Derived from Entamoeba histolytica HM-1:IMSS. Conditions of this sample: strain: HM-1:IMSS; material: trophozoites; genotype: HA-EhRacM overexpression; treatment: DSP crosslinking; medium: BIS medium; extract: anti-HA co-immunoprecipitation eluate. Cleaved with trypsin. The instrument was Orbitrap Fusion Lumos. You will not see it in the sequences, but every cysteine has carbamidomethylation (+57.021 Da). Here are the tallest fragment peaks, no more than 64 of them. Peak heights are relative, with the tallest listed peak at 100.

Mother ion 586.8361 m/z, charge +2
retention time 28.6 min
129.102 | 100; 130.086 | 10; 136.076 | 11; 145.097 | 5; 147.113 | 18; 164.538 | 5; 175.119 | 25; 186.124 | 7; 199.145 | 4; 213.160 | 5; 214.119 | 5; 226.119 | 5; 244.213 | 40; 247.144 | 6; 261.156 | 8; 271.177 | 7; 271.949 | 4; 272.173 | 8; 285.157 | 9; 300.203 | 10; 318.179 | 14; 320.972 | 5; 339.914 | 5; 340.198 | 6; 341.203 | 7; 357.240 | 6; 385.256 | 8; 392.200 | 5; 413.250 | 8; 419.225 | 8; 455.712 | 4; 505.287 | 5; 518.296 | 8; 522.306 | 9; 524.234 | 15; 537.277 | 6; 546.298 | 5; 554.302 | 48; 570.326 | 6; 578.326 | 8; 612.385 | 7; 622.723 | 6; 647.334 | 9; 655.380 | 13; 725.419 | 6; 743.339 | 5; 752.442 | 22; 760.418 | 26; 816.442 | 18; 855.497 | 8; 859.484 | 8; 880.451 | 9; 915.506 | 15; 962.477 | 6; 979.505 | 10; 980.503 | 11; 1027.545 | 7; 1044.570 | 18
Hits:
#1 KGQVLEVTGNK	99%
Chemical formula: C50H89N15O17
Calculated monoisotopic mass: 1171.6561 Da
Error: +1.3 ppm
Intensity explained: 43%
Backbone bonds with an ion: 10 of 10
Measured neutral mass: 1171.658 Da
Residues the ladder does not order: none
Explained peaks:
147.113,y(1)
261.156,y(2)
318.179,y(3)
419.225,y(4)
518.296,y(5)
647.334,y(6)
760.418,y(7)
859.484,y(8)
1044.570,y(10)
186.124,b(2)
413.250,b(4)
655.380,b(6)
855.497,b(8)
129.102,y(1)-H2O
130.086,y(1)-NH3
1027.545,y(10)-NH3
385.256,a(4)
578.326,precursor-NH3²⁺
285.157,internal GQV